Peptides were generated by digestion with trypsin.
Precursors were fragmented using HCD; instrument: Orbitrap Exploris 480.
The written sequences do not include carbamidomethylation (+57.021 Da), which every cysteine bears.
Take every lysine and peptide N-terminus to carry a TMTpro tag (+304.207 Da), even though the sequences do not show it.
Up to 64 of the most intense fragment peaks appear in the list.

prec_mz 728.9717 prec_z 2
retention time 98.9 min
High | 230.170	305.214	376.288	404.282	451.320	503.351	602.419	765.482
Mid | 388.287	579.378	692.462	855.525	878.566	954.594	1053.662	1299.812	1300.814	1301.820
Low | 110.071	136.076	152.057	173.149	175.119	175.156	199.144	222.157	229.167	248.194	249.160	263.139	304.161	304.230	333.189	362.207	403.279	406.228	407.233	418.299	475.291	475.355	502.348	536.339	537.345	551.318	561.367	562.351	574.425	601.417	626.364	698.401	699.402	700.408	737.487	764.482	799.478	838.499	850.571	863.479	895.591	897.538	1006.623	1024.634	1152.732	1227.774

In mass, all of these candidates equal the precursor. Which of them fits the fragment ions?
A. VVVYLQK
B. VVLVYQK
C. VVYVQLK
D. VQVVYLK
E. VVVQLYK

A (VVVYLQK). b and y ions matched: 12 for A, 8 for B, 8 for C, 4 for D and 8 for E.

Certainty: near certain
Peak labels: Imm-Y (136.076), int(VV) (199.144), int(VY) (263.139), tag ion (305.214), int(VVY) (362.207), a1 (376.288), b1 (404.282), y1 (451.320), int(VVYL) (475.291), a2 (475.355), b2 (503.351), y2-H2O (561.367), y2-NH3 (562.351), a3 (574.425), y2 (579.378), b3 (602.419), y3 (692.462), a4 (737.487), b4 (765.482), y4-NH3 (838.499), a5 (850.571), y4 (855.525), b5 (878.566), y5 (954.594), b6 (1006.623), y6 (1053.662)